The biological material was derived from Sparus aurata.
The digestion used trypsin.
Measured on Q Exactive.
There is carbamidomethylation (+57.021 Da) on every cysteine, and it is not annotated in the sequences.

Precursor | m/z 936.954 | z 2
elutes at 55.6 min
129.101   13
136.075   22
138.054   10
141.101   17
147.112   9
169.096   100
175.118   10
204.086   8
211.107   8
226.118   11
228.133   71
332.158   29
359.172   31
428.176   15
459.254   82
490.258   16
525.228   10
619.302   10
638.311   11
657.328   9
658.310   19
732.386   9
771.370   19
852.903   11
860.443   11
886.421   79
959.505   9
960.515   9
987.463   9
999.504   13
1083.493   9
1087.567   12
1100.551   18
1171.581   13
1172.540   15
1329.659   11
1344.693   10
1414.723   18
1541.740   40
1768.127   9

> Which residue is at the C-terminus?
K, lysine.

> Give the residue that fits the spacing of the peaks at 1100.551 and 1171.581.
With a residue mass of 71.037, alanine (A) matches the gap of 71.030.

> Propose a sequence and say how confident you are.
PAYPDGTATLPSQDPQSK 0.99

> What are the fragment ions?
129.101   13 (y(1)-H2O)
136.075   22 (imm(Y))
138.054   10 (none)
141.101   17 (a(2))
147.112   9 (y(1))
169.096   100 (b(2))
175.118   10 (none)
204.086   8 (none)
211.107   8 (none)
226.118   11 (internal PQ)
228.133   71 (none)
332.158   29 (b(3))
359.172   31 (none)
428.176   15 (internal PSQD)
459.254   82 (y(4))
490.258   16 (none)
525.228   10 (internal PSQDP)
619.302   10 (none)
638.311   11 (none)
657.328   9 (none)
658.310   19 (none)
732.386   9 (none)
771.370   19 (y(15)(2+))
852.903   11 (y(16)(2+))
860.443   11 (none)
886.421   79 (y(8))
959.505   9 (none)
960.515   9 (none)
987.463   9 (b(10))
999.504   13 (y(9))
1083.493   9 (none)
1087.567   12 (none)
1100.551   18 (y(10))
1171.581   13 (y(11))
1172.540   15 (none)
1329.659   11 (y(13))
1344.693   10 (none)
1414.723   18 (none)
1541.740   40 (y(15))
1768.127   9 (none)

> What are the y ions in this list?
y1, y4, y8, y9, y10, y11, y13, y15 and y16.